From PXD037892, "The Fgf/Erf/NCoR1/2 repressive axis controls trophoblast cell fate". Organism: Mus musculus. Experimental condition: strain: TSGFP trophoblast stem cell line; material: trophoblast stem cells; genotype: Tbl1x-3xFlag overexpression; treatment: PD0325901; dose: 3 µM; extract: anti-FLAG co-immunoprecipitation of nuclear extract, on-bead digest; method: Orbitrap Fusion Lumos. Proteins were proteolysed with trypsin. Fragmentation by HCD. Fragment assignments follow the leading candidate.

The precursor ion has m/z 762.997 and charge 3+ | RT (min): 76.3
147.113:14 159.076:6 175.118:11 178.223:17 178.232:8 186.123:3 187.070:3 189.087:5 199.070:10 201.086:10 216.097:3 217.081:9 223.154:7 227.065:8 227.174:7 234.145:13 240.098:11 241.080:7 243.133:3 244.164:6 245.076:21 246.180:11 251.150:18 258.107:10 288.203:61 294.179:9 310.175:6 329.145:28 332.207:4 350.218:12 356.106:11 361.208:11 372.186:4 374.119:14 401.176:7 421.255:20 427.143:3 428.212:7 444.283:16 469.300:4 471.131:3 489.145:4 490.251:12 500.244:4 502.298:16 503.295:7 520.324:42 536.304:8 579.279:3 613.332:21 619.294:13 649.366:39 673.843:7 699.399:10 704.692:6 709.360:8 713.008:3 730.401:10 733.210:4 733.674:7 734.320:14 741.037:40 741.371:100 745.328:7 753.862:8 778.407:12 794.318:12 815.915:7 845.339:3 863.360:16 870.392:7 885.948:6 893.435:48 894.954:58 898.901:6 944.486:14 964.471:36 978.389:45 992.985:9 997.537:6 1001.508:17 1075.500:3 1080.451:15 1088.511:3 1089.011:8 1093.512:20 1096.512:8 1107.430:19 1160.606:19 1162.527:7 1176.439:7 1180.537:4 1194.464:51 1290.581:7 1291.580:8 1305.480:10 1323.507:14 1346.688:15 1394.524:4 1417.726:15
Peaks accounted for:
- 1194.464: y(10)
- 893.435: b(8)
- 978.389: y(8)
- 520.324: b(5)
- 649.366: b(6)
- 964.471: b(9)
- 421.255: b(4)
- 1093.512: b(10)
- 1107.430: y(9)
- 251.150: b(2)
- 863.360: y(7)
- 1323.507: y(11)
- 374.119: internal-EED
- 147.113: y(1)
- 734.320: y(6)
- 619.294: y(5)
- 490.251: y(4)
- 778.407: b(7)
- 350.218: b(3)
- 361.208: y(3)
- 356.106: internal-EED-H2O
- 246.180: y(2)
- 1291.580: b(12)-H2O
- 1162.527: b(11)-H2O
- 223.154: a(2)
- 332.207: b(3)-H2O
- 489.145: internal-EDED
- 1180.537: b(11)
- 1075.500: b(10)-H2O
Candidate sequences:
1) HLVAVEEDAESEDEDEEDVK, secure
Chemical formula: C93H143N23O44; Monoisotopic mass: 2285.9659 Da; Bond coverage: 18 of 19; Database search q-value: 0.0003; Protein match: Nucleophosmin (Npm1, Q61937); Species: Mus musculus; Measured neutral mass: 2285.969 Da; Order not fixed by the main ion series: H1-L2